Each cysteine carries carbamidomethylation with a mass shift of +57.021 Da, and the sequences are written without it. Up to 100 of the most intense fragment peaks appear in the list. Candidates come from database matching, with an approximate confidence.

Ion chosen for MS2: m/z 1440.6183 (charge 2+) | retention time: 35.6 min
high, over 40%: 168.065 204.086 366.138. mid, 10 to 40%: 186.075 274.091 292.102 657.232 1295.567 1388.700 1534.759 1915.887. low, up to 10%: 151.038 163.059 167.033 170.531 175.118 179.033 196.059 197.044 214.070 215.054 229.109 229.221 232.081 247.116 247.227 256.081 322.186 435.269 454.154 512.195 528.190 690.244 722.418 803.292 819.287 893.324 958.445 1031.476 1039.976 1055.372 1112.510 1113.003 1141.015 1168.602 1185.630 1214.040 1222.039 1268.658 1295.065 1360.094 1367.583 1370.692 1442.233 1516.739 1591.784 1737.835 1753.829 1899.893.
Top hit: SYN[Glycan:HexNAc3Hex4Fuc1NeuAc1]VTSVLFR (0.90)
PTMs: an N-glycan of composition HexNAc3Hex4Fuc1NeuAc1 on N3
Formula: C119H190N18O63
Calculated mass: 2879.2217 Da
Mass error: +0.1 ppm
Share of listed intensity explained: 80%
Backbone bonds with an ion: 4 of 9
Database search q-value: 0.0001
Observed mass: 2879.222 Da
Stretches of unproven order: S1-V4, T5-V7
Explained peaks: 168.07: oxonium HexNAc-2H2O | 175.12: y1 | 186.08: oxonium HexNAc-H2O | 204.09: oxonium HexNAc | 274.09: oxonium NeuAc-H2O | 292.10: oxonium NeuAc | 322.19: y2 | 366.14: oxonium HexHexNAc | 435.27: y3 | 512.20: oxonium HexHexNAcFuc | 528.19: oxonium Hex2HexNAc | 657.23: oxonium HexHexNAcNeuAc | 722.42: y6 | 958.45: Y4^2+ | 1185.63: Y0 | 1388.70: Y1 | 1534.76: Y1+Fuc | 1591.78: Y2 | 1737.84: Y2+Fuc | 1753.83: Y3 | 1915.89: Y4

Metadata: The digesting enzyme was trypsin. MS2 fragmentation method: HCD.